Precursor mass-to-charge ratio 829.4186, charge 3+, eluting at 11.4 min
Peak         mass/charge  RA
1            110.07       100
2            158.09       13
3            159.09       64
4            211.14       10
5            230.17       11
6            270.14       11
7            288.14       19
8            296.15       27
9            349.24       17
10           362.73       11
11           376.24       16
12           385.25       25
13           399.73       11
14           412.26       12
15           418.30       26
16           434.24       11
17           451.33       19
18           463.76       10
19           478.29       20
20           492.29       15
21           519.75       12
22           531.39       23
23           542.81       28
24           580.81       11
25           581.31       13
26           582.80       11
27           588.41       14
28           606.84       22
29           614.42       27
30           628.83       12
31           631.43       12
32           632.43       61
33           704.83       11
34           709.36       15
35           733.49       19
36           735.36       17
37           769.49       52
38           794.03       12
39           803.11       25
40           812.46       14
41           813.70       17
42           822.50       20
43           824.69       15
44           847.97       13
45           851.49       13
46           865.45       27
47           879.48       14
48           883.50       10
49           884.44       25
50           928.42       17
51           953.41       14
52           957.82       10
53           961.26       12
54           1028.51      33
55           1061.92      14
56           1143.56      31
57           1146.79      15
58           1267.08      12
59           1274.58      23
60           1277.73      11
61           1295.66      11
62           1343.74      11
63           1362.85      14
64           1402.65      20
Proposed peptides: {"[TMTpro]-LLTHWEQMDYGVQFTASR": "99%"}
Precursor mass error: -1.8 ppm | Bonds covered: 13 of 17 | Taxon: Homo sapiens | Residues whose order the peaks leave open: G11-V12, T15-R18
Fragment assignments: 110.07 is imm H | 158.09 is y1-NH3 | 159.09 is imm W | 376.24 is b4-H2O²⁺ | 385.25 is b4²⁺ | 418.30 is b1 | 434.24 is y4 | 478.29 is b5²⁺ | 531.39 is b2 | 542.81 is b6²⁺ | 581.31 is y5 | 606.84 is b7²⁺ | 614.42 is b3-H2O | 632.43 is b3 | 709.36 is y6 | 769.49 is b4 | 865.45 is y8 | 1028.51 is y9 | 1143.56 is y10 | 1274.58 is y11 | 1402.65 is y12

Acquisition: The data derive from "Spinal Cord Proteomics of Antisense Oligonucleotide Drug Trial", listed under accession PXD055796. The sample material stems from Homo sapiens. The sample: run type: fraction series; material: spinal cord tissue; extract: high-pH reversed-phase peptide fraction; fraction: 06. The proteins had been digested by trypsin. Peptides were fragmented with HCD and the spectra were recorded on Orbitrap Astral.